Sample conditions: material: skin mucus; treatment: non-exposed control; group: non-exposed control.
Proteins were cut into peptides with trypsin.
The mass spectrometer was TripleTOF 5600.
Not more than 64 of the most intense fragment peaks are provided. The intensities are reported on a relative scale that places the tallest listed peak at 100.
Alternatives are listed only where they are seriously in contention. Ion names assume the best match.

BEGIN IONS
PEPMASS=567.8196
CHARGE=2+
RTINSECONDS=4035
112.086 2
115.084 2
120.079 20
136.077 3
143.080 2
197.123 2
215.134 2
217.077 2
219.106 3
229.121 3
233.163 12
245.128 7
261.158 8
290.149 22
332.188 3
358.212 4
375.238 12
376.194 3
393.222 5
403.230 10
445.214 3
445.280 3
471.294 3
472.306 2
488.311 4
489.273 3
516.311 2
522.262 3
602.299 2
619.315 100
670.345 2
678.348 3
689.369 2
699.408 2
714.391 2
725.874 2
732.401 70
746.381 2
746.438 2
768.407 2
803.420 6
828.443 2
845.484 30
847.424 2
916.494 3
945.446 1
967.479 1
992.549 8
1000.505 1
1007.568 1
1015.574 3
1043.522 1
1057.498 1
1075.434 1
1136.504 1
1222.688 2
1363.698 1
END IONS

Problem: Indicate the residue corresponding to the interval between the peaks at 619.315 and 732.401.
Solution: The two peaks differ by 113.086; this matches leucine or isoleucine (L/I), residue mass 113.084.

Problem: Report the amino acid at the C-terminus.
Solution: Arginine, written R.

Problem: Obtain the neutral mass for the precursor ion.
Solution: The expression (m/z − 1.00728) × 2 evaluates to 1133.625 Da.

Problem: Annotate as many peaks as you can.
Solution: {"393.222": "y(3)", "522.262": "y(4)", "619.315": "y(5)", "732.401": "y(6)", "845.484": "y(7)", "992.549": "y(8)", "143.080": "b(2)", "290.149": "b(3)", "403.230": "b(4)", "516.311": "b(5)", "376.194": "y(3)-NH3", "714.391": "y(6)-H2O", "828.443": "y(7)-NH3", "115.084": "a(2)", "375.238": "a(4)", "233.163": "internal FI-CO", "261.158": "internal FI", "445.280": "internal AFIL", "471.294": "internal FILP", "112.086": "R-NH3 immonium", "120.079": "F immonium"}

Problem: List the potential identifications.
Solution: AAFILPEFAR
Assignment confidence: very high
Could also be: none in contention

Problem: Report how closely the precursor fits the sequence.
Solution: The m/z should be 567.8189 in theory, so the error is +1.2 ppm.

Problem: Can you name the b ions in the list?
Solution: b2, b3, b4 and b5.

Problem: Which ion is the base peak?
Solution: Peak at m/z 619.315, assigned y(5): the last 5 residues (PEFAR), charge 1+.

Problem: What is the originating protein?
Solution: Spermidine synthase (A0A8C1RAP2), residues 337 to 346 (not unique: other genes encoding it, 5).